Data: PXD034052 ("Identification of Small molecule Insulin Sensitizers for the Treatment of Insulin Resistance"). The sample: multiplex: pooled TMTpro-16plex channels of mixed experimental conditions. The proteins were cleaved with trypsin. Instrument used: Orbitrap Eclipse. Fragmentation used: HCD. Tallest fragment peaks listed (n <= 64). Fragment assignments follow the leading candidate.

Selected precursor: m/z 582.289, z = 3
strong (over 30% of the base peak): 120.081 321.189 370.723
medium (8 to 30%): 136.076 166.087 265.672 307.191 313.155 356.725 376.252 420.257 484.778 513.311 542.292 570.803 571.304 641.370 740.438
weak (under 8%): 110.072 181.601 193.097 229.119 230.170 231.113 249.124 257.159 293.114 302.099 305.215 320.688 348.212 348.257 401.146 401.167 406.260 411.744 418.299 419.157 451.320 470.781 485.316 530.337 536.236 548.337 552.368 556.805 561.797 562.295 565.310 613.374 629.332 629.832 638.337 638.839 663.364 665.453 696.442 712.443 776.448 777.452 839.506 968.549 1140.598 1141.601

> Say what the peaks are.
y1 = 166.087 | y2 = 313.155 | b1 = 376.252 | b2 = 513.311 | b2(2+) = 257.159 | b3 = 641.370 | b3(2+) = 321.189 | b4 = 740.438 | b4(2+) = 370.723 | b5 = 839.506 | b5(2+) = 420.257 | b6 = 968.549 | b6(2+) = 484.778 | b7(2+) = 542.292 | b8 = 1140.598 | b8(2+) = 570.803 | b5-NH3(2+) = 411.744 | b8-H2O(2+) = 561.797 | b8-NH3(2+) = 562.295 | a1 = 348.257 | a2 = 485.316 | a3 = 613.374 | a4 = 712.443 | internal-VE = 229.119 | internal-YE = 293.114 | internal-EDG = 302.099 | internal-VEDG = 401.167 | Imm-H = 110.072 | Imm-F = 120.081 | Imm-Y = 136.076 | tag ion = 305.215 | b8(2+) M+1 = 571.304 | b8 M+1 = 1141.601

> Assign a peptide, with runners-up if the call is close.
* [TMTpro]-AHQVVEDGYEFF	secure, 99%

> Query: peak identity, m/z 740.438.
m/z 740.438, ion b4, the first 4 residues (AHQV), charge 1+.

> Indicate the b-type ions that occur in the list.
b1, b2, b3, b4, b5, b6, b7 and b8.